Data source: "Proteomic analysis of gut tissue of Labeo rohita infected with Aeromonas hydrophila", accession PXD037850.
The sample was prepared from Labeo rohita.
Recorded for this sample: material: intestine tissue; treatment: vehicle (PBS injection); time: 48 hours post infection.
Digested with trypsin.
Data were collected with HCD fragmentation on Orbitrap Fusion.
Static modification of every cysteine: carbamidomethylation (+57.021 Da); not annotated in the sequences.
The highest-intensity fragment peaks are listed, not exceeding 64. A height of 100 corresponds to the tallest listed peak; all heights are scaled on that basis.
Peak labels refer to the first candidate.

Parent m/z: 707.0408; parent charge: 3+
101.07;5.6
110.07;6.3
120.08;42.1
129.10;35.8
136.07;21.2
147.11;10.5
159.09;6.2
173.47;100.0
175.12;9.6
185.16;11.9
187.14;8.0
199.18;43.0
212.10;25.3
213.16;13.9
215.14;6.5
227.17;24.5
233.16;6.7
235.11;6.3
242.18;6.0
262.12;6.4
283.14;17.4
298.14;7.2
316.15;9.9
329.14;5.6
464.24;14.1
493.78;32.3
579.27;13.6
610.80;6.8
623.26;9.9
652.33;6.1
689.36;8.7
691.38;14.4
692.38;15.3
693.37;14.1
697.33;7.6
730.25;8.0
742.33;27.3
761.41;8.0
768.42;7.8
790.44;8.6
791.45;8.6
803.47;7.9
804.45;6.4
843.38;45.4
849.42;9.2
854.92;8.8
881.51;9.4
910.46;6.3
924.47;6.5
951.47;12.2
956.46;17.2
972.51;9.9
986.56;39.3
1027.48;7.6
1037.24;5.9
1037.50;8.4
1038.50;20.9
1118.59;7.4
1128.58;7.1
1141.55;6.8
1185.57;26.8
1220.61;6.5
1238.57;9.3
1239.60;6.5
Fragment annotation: 175.12 is y1 +R | 464.24 is y4 +STT | 579.27 is y5 +D | 742.33 is y6 +Y | 843.38 is y7 +T | 956.46 is y8 +L | 1027.48 is y9 +A | 1141.55 is y10 +N | 1238.57 is y11 +P | 213.16 is b2 +VL | 768.42 is b8 | 881.51 is b9 +L | 610.80 is y11-H2O++ | 185.16 is a2 | 283.14 is int. PNA | 329.14 is int. DGVG | 101.07 is immonium Q | 136.07 is immonium Y
Sequences that fit:
  VLVQDGVGLPNALTYDSTTR: 99%
Formula: C92H151N25O32
Precursor mass error: +2.3 ppm
Intensity explained: 27%
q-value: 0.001
Measured neutral mass: 2118.101 Da
Order not shown by the fragments: V1-L2, V3-G8, S17-T19